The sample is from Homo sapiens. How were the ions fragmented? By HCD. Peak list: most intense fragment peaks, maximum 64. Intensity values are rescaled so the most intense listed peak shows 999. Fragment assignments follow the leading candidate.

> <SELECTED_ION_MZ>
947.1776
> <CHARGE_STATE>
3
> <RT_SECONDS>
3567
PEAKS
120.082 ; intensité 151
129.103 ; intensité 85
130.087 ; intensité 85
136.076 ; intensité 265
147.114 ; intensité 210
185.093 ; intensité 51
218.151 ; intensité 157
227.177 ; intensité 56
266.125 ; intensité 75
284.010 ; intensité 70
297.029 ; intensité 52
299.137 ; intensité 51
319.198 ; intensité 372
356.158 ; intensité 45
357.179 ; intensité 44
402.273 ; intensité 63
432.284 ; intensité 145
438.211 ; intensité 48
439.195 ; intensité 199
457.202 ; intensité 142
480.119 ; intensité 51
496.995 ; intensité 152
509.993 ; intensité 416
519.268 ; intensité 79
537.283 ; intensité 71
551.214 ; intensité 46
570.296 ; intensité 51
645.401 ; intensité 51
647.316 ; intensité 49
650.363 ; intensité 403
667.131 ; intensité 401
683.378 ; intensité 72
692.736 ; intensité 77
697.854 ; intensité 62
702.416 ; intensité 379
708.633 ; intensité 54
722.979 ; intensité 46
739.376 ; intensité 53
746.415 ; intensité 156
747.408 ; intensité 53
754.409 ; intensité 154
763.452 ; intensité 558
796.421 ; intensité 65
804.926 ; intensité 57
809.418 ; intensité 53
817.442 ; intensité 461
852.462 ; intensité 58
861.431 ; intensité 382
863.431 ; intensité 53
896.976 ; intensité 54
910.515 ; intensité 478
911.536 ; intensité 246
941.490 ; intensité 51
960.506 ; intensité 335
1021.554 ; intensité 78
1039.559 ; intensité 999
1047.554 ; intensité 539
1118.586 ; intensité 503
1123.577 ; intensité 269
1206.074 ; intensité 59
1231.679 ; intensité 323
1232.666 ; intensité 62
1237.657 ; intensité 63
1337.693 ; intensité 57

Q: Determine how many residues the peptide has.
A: 27 residues long.

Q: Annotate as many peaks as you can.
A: y1 = 147.114, y2 = 218.151, y3 = 319.198, y4 = 432.284, y6 = 645.401, y7 = 702.416, y8 = 817.442, y10 = 1047.554, y11 = 1118.586, y12 = 1231.679, y17++ = 852.462, b2 = 266.125, b4 = 438.211, b5 = 537.283, b6 = 650.363, b7 = 763.452, b8 = 910.515, b9 = 1039.559, b12 = 1337.693, b13++ = 697.854, b15++ = 804.926, b17++ = 896.976, y1-H2O = 129.103, y1-NH3 = 130.087, b5-H2O = 519.268, b7-NH3 = 746.415, b9-H2O = 1021.554, b14-H2O++ = 739.376, b15-NH3++ = 796.421, prec-NH3+++ = 941.490, internal-PS = 185.093, internal-LL = 227.177, internal-PSN = 299.137, internal-PSNG = 356.158, internal-PSNGT = 457.202, imm(F) = 120.082

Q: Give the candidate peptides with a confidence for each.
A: HQATVLLFEPSNGTLLAVMDGNVITAK [very strong]

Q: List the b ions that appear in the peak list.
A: b2, b4, b5, b6, b7, b8, b9, b12, b13, b15 and b17.

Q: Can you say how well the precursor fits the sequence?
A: Calculated m/z: 947.1723; error: +5.6 ppm.

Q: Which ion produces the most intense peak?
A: You are looking at b9 at m/z 1039.559, which corresponds to the first 9 residues (HQATVLLFE), charge 1+.